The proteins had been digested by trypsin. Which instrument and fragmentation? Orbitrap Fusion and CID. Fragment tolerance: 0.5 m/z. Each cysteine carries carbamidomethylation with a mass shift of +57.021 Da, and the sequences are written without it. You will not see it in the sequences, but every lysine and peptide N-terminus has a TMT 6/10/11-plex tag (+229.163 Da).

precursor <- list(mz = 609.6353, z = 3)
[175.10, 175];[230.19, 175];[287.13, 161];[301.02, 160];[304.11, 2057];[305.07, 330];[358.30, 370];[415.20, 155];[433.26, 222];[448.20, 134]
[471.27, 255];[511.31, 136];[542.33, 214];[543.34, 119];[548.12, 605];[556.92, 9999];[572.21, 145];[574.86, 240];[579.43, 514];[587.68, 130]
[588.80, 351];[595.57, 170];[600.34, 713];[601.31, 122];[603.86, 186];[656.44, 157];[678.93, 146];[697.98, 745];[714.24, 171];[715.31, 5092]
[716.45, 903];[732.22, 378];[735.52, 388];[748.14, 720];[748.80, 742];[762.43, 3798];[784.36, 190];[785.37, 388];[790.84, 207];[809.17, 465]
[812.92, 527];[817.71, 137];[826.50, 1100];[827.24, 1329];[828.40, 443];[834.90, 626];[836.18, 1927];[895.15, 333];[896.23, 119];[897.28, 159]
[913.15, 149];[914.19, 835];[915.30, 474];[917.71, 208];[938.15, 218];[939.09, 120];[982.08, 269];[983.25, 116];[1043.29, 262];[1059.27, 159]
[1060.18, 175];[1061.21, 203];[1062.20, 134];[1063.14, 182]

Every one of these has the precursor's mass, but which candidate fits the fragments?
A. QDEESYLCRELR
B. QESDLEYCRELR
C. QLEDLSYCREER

(C)
In terms of matched b and y ions, the counts are 5 for A, 6 for B and 15 for C.

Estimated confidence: 99%
Identified fragments:
ion	m/z
y2	304.11
y3	433.26
b2	471.27
y8++	556.92
b3	600.34
b3 13C	601.31
b9++	697.98
b4	715.31
b4 13C	716.45
y5-NH3	732.22
y11++	735.52
b10++	762.43
b11++	827.24